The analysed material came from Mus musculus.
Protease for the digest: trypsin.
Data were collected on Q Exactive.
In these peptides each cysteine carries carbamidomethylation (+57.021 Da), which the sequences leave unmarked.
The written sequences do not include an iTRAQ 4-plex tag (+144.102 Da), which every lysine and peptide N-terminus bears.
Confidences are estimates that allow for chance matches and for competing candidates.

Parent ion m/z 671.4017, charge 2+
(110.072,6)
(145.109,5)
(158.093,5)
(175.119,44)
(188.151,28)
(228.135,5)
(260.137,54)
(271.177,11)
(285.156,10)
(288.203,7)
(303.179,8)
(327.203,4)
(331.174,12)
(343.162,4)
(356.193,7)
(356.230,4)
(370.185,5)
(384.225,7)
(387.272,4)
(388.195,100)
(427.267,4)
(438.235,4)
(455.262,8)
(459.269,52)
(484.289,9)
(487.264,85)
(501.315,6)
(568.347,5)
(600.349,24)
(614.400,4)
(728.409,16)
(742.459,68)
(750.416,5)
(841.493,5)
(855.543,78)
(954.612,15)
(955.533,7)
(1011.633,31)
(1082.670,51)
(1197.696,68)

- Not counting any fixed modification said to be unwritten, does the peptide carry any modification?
  No, nothing to report.

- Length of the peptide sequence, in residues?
  12 amino acid residues.

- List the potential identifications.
  DAGVIAGLNVLR
Confidence: 99%

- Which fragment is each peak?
  145.109	intact tag
158.093	y1-NH3
175.119	y1
228.135	internal LN
260.137	b1
271.177	y2-NH3
285.156	internal GLN
288.203	y2
303.179	a2
327.203	internal LNV
331.174	b2
356.193	internal AGLN
370.185	b3-H2O
384.225	internal GLNV
387.272	y3
388.195	b3
459.269	a4
484.289	y4-NH3
487.264	b4
501.315	y4
600.349	b5
614.400	y5
728.409	b7
742.459	y7
841.493	b8
855.543	y8
954.612	y9
955.533	b9
1011.633	y10
1082.670	y11